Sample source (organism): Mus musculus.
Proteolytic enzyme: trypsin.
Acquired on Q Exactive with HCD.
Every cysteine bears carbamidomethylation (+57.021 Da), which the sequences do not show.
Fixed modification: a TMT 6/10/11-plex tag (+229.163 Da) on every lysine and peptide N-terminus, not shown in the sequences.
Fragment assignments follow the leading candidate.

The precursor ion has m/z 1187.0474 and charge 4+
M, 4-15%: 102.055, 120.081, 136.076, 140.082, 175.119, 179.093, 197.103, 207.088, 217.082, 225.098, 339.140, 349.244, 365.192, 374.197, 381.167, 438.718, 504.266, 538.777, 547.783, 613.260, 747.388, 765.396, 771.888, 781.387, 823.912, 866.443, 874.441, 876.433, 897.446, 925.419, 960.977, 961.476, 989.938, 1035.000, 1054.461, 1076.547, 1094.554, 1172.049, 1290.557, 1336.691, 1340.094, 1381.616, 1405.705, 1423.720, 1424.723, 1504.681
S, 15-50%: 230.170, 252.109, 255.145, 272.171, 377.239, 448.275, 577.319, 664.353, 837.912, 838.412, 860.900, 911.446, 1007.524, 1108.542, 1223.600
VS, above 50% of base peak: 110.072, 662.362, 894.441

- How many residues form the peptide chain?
  The peptide is 39 residues long.

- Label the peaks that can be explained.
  {"y6": 662.362, "imm H": 110.072, "b6": 894.441, "y15(2+)": 860.900, "b13(2+)+i": 838.412, "y10": 1108.542, "b7": 1007.524, "b13(2+)": 837.912, "intact tag": 230.170, "y2-NH3": 255.145, "b3": 577.319, "y2": 272.171, "b9": 1223.600, "b1": 377.239, "int(HN)": 252.109, "b4": 664.353, "b14(2+)": 911.446, "b2": 448.275, "int(SH)": 225.098, "y9": 961.476, "b11+i": 1424.723, "b11-H2O": 1405.705, "b10": 1336.691, "a1": 349.244, "b5": 765.396, "b11": 1423.720, "int(PRDED)": 613.260, "int(SHN)": 339.140, "b24-NH3(2+)": 1504.681, "int(SH-H2O)": 207.088, "imm F": 120.081, "y18(2+)": 1054.461, "int(ES)": 217.082, "b12-H2O(2+)": 771.888, "b15(2+)": 960.977, "b8": 1094.554, "b8-H2O": 1076.547, "y8": 874.441, "b5-H2O": 747.388, "y17(2+)": 989.938, "imm Y": 136.076, "a6": 866.443, "imm E": 102.055, "y1": 175.119, "int(SH-CO)": 197.103, "y16(2+)": 925.419, "b6-H2O": 876.433}

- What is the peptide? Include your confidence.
  FAESTEISELSHNFVM(+15.99)VNLEDEEEPRDEDFSPDGGYIPR (high, 99%)

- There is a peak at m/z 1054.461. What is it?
  m/z 1054.461, ion y18(2+), the last 18 residues (EEEPRDEDFSPDGGYIPR), charge 2+.

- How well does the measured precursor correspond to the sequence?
  Expected m/z 1187.0473; deviation +0.1 ppm.